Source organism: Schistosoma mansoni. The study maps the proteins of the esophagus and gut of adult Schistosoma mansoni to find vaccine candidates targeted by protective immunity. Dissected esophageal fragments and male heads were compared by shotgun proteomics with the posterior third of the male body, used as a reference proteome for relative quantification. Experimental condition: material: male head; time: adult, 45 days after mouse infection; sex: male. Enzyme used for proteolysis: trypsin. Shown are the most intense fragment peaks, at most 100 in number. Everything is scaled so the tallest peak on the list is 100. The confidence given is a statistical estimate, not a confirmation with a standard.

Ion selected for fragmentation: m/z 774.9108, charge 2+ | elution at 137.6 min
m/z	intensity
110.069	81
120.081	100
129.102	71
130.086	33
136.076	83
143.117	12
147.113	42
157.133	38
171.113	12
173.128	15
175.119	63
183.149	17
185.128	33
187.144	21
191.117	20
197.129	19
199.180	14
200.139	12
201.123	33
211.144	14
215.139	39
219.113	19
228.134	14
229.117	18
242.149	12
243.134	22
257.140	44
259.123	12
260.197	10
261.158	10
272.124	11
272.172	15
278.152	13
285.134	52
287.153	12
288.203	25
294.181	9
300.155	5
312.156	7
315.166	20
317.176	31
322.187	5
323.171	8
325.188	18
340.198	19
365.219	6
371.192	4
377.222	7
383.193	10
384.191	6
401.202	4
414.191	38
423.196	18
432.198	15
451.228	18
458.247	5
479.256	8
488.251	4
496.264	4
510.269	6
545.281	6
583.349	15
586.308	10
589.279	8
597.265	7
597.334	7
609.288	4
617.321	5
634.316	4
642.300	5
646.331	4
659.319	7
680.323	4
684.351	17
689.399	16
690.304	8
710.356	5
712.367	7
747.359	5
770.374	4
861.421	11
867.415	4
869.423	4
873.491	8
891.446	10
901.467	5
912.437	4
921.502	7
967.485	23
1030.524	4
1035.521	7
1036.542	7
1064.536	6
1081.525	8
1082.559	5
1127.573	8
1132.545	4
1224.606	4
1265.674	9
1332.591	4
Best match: ALESINSC[+57.0215]LALVMK [90%]
Molecular formula: C66H117N17O21S2; Theoretical neutral mass: 1547.8051 Da; Mass error: +1.2 ppm; Bond coverage: 7 of 13; Species: Schistosoma mansoni; Precursor neutral mass: 1547.807 Da; Residues whose order the peaks leave open: A1-L2, E3-S4, S7-L11
Fragment annotation:
ion	m/z
y1-H2O	129.102
y1-NH3	130.086
y1	147.113
a2	157.133
b2	185.128
y2	278.152
y3	377.222
b4-H2O	383.193
b4	401.202
y8	921.502
y9	1035.521